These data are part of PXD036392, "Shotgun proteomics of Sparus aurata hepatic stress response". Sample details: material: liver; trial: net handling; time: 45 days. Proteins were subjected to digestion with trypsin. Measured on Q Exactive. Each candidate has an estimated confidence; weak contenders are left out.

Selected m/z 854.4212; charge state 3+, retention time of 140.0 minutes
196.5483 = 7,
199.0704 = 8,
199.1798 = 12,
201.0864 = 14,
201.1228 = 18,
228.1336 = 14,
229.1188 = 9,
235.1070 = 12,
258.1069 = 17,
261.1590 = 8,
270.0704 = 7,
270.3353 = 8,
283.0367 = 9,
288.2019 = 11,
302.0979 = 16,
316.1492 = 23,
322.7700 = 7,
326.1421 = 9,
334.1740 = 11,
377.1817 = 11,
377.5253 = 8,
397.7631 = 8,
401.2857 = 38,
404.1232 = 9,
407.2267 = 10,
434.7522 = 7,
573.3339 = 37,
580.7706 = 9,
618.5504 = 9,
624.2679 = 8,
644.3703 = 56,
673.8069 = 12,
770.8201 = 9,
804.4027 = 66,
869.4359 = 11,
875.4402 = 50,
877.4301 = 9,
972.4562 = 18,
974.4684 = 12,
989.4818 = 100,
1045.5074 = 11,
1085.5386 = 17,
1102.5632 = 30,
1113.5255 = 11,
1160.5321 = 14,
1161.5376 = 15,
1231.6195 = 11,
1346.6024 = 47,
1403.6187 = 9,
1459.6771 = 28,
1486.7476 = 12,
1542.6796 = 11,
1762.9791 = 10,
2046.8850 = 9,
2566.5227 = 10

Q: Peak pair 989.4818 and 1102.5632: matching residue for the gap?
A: The gap comes to 113.0814. The residue that fits is leucine or isoleucine (L/I), residue mass 113.0841.

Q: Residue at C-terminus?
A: Arginine, written R.

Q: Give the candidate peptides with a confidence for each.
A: AEGFVFSHVADEGLLNAC[Carbamidomethyl]AGDLLR 0.99

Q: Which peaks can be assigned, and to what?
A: 201.0864 [b2] | 201.1228 [internal-DL-CO] | 228.1336 [internal-LN] | 229.1188 [internal-DL] | 235.1070 [internal-FS] | 258.1069 [b3] | 288.2019 [y2] | 302.0979 [internal-DEG] | 334.1740 [internal-VFS] | 401.2857 [y3] | 404.1232 [internal-C[Carbamidomethyl]AGD] | 573.3339 [y5] | 580.7706 [b11++] | 644.3703 [y6] | 673.8069 [b13++] | 804.4027 [y7] | 875.4402 [y8] | 972.4562 [y9-NH3] | 974.4684 [b9] | 989.4818 [y9] | 1045.5074 [b10] | 1085.5386 [y10-NH3] | 1102.5632 [y10] | 1160.5321 [b11] | 1161.5376 [b11 iso1] | 1346.6024 [b13] | 1459.6771 [b14]

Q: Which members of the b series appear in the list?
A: b2, b3, b9, b10, b11, b13 and b14.